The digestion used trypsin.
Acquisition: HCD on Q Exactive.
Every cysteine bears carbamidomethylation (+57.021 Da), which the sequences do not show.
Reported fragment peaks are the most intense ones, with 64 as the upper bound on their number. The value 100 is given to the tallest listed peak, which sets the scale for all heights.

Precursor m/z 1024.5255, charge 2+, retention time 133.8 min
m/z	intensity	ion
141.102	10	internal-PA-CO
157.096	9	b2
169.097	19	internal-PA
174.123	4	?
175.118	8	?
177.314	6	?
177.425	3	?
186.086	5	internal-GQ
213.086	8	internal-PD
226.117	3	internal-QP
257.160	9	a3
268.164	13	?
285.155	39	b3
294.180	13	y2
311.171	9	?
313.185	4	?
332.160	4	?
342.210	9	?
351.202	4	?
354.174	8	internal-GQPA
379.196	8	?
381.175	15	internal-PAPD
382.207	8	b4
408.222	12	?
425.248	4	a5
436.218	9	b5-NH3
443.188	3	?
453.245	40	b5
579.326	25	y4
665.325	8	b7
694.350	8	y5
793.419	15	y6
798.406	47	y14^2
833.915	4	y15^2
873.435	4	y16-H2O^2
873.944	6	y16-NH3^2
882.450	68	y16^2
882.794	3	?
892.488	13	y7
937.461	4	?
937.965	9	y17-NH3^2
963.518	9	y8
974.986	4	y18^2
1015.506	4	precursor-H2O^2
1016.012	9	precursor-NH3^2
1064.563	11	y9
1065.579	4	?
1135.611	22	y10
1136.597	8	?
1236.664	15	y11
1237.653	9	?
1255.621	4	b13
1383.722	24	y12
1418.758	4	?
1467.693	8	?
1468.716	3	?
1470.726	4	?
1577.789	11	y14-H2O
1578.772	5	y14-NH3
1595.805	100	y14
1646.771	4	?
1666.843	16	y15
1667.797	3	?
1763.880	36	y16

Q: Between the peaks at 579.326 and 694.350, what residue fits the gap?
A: A difference of 115.024 is observed; it matches aspartate (D), residue mass 115.027.

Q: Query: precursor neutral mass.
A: (m/z − 1.00728) × 2 = 2047.036 Da.

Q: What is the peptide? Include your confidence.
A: VGQPAPDFTATAVVDREFK
Estimated confidence: 99%
Competing matches: none close

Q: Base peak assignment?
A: At m/z 1595.805 the ion is y14, which denotes the last 14 residues (PDFTATAVVDREFK), charge 1+.